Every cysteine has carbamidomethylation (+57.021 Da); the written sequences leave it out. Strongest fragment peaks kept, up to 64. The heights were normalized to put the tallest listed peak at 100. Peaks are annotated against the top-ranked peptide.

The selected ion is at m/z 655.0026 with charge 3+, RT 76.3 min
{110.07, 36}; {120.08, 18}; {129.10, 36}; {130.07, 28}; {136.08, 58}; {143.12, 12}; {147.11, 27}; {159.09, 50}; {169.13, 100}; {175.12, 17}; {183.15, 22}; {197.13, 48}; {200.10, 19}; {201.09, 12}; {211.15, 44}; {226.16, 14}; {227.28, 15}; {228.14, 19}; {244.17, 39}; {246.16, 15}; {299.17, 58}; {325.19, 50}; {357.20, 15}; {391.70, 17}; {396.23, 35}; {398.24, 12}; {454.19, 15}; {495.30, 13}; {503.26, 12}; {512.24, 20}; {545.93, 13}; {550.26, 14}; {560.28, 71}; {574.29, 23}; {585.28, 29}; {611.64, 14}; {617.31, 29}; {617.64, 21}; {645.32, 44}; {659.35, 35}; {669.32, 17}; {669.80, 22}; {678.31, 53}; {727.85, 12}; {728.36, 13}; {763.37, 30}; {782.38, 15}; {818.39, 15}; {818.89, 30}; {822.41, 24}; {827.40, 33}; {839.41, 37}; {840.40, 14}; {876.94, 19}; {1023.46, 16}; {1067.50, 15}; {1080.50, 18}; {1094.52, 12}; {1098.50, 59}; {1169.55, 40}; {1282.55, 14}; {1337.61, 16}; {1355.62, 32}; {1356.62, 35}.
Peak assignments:
* 147.11 = y1 +K
* 244.17 = y2 +P
* 574.29 = y5 +SEN
* 645.32 = y6 +A
* 782.38 = y7 +H
* 391.70 = y7++
* 839.41 = y8 +G
* 1098.50 = y10 +GW[Oxidation]
* 1169.55 = y11 +A
* 585.28 = y11++
* 1355.62 = y12 +W
* 678.31 = y12++
* 727.85 = y13++ +V
* 763.37 = y14++ +A
* 827.40 = y15++ +Q
* 876.94 = y16++ +V
* 617.31 = y17+++ +P
* 211.15 = b2 +IP
* 129.10 = y1-H2O
* 226.16 = y2-H2O
* 1023.46 = y9-H2O
* 512.24 = y9-H2O++
* 1080.50 = y10-H2O
* 1337.61 = y12-H2O
* 669.32 = y12-H2O++
* 669.80 = y12-NH3++
* 818.39 = y15-H2O++
* 818.89 = y15-NH3++
* 183.15 = a2
* 169.13 = internal PV-CO
* 197.13 = internal PV
* 200.10 = internal QA
* 228.14 = internal VQ
* 299.17 = internal VQA
* 325.19 = internal PVQ
* 357.20 = internal AVW
* 396.23 = internal PVQA
* 398.24 = internal VQAV
* 110.07 = H immonium
* 159.09 = W immonium
* 1356.62 = y12 iso1
Ranking:
1) IPVQAVWAGW[Oxidation]GHASENPK (medium, 75%)
Measured neutral mass: 1961.986 Da

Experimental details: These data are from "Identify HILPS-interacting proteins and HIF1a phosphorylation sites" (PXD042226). The sample was obtained from Homo sapiens. Recorded for this sample: material: RNA pull-down eluate; treatment: bait: biotinylated antisense HILPS RNA (control). For digestion, trypsin was used. Mass spectrometer: Q Exactive. Fragmentation method: HCD.